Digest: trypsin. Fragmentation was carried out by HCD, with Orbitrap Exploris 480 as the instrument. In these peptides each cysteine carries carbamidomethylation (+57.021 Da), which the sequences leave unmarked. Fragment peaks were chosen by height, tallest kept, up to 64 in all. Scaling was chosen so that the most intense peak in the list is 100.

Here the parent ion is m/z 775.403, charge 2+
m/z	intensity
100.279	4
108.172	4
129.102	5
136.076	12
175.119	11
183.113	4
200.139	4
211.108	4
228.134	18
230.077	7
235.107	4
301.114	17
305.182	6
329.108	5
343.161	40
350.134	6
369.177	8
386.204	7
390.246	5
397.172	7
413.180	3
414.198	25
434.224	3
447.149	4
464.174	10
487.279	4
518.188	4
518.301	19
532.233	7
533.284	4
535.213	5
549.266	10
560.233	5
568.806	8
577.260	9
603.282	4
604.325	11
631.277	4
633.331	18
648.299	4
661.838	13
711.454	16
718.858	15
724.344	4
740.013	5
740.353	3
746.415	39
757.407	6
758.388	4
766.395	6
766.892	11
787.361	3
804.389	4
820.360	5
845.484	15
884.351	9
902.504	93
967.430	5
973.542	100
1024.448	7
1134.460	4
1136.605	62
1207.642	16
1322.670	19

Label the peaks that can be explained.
[(175.119, "y1"), (390.246, "y3"), (518.301, "y4"), (633.331, "y5"), (746.415, "y6"), (845.484, "y7"), (902.504, "y8"), (973.542, "y9"), (487.279, "y9^2+"), (1136.605, "y10"), (568.806, "y10^2+"), (1207.642, "y11"), (604.325, "y11^2+"), (1322.670, "y12"), (661.838, "y12^2+"), (718.858, "y13^2+"), (228.134, "b2"), (343.161, "b3"), (414.198, "b4"), (577.260, "b5"), (648.299, "b6"), (804.389, "b8"), (211.108, "b2-NH3"), (397.172, "b4-NH3"), (560.233, "b5-NH3"), (631.277, "b6-NH3"), (787.361, "b8-NH3"), (200.139, "a2"), (386.204, "a4"), (549.266, "a5"), (766.395, "precursor-H2O^2+"), (766.892, "precursor-NH3^2+"), (230.077, "int ND"), (235.107, "int AY"), (301.114, "int NDA"), (350.134, "int DAY"), (464.174, "int NDAY"), (136.076, "imm Y")]

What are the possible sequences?
LNDAYAGVIDQSKR
Reliability: confident

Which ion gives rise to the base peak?
Ion y9 is the peak at m/z 973.542: the last 9 residues (AGVIDQSKR), charge 1+.

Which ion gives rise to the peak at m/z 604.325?
Identity of m/z 604.325: y11^2+ - the last 11 residues (AYAGVIDQSKR), charge 2+.